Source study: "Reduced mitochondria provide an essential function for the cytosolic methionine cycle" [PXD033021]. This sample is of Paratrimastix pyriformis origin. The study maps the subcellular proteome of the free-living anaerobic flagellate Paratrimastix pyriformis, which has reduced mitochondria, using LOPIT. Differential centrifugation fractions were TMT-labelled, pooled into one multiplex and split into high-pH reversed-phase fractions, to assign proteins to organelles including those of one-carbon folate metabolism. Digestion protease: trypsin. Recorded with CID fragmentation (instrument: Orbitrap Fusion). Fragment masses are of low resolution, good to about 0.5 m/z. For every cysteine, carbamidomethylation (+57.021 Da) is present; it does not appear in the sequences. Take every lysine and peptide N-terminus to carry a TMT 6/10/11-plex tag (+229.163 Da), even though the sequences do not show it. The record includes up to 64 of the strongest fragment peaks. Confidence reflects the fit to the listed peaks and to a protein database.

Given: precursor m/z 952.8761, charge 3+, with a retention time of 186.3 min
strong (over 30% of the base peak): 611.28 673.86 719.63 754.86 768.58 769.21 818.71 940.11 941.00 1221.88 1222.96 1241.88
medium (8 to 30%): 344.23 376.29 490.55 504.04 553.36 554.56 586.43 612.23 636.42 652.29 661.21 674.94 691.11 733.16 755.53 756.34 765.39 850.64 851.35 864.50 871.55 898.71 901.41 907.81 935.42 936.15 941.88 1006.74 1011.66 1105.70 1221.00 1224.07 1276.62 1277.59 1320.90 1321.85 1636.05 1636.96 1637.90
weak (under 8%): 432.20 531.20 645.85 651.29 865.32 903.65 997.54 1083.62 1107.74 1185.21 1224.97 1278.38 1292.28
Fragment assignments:
ion	m/z
y_1	376.29
y_3	636.42
y_4	765.39
y_5	864.50
y_6	1011.66
y_8	1221.88
y_9	1320.90
y_9 2+	661.21
y_12	1636.96
b_1	344.23
b_7	1006.74
b_7 2+	504.04
b_8	1105.70
b_8 2+	553.36
b_10 2+	691.11
b_11 2+	719.63
b_12 2+	769.21
b_13	1636.05
b_13 2+	818.71
b_16 2+	997.54
y_7-NH3	1107.74
y_8 iso1	1222.96
y_9 iso1	1321.85
y_12 iso1	1637.90
Candidate: NPPIQQVVDCGVVPIFVEFLK, 0.99
Modifications: only the fixed ones
Formula: C128[13C]8H216N28[15N]2O34S
Mass error: +1.4 ppm
Protein: Importin subunit alpha (PAPYR_148, A0ABQ8UV00)
Organism: Paratrimastix pyriformis
Order not shown by the fragments: P2-V7, P14-I15, F19-L20